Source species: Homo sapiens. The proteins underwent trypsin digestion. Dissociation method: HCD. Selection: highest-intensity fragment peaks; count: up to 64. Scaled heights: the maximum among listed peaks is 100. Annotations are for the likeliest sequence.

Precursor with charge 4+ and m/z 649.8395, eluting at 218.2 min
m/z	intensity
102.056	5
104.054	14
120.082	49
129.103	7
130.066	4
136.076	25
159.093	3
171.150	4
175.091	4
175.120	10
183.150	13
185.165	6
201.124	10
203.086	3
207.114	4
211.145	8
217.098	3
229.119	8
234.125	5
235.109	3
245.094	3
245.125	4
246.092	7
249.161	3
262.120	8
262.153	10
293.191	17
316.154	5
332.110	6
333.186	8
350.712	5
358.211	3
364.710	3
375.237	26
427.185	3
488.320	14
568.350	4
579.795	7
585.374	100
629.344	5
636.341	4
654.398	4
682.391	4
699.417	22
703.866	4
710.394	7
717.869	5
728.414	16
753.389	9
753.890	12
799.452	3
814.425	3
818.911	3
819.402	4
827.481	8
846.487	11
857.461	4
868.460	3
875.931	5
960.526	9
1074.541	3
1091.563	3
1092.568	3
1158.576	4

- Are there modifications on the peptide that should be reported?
  No.

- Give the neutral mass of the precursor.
  Subtract 1.00728 from the m/z and multiply the result by 4: 2595.329 Da.

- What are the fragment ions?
  y(1) +R (175.120), y(2) +S (262.153), y(3) +I (375.237), y(4) +I (488.320), y(5) +P (585.374), y(5)^2 (293.191), y(6) +N (699.417), y(7) +F (846.487), y(8) +N (960.526), y(9) +M (1091.563), b(2)^2 +KK (129.103), b(5) +GWE (629.344), b(6) +V (728.414), b(6)^2 (364.710), b(7) +V (827.481), b(10) +ESD (1158.576), b(10)^2 (579.795), b(11)^2 +L (636.341), b(12)^2 +Y (717.869), b(13)^2 +A (753.389), b(14)^2 +M (818.911), b(15)^2 +N (875.931), y(2)-NH3 (245.125), y(3)-NH3 (358.211), y(5)-NH3 (568.350), y(6)-NH3 (682.391), y(9)-NH3 (1074.541), AM-CO internal (175.091), PI-CO internal (183.150), IS internal (201.124), AM internal (203.086), YA-CO internal (207.114), PI internal (211.145), EV internal (229.119), NF-CO internal (234.125), YA internal (235.109), MN internal (246.092), NF internal (262.120), VES internal (316.154), ESD internal (332.110), immonium E (102.056), immonium M (104.054), immonium F (120.082), immonium Y (136.076), immonium W (159.093), b(13)^2 iso1 (753.890), y(9) iso1 (1092.568)

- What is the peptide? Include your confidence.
  * KKGWEVVESDLYAMNFNPIISR, very strong

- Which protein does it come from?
  NAD(P)H dehydrogenase [quinone] 1 (NQO1, P15559), residues 32 to 53.

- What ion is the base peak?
  Peak m/z 585.374 -> y(5): the last 5 residues (PIISR), charge 1+.

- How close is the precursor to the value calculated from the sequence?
  With a calculated m/z of 649.8362, the error comes to +5.1 ppm.

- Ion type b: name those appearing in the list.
  b2, b5, b6, b7, b10, b11, b12, b13, b14 and b15.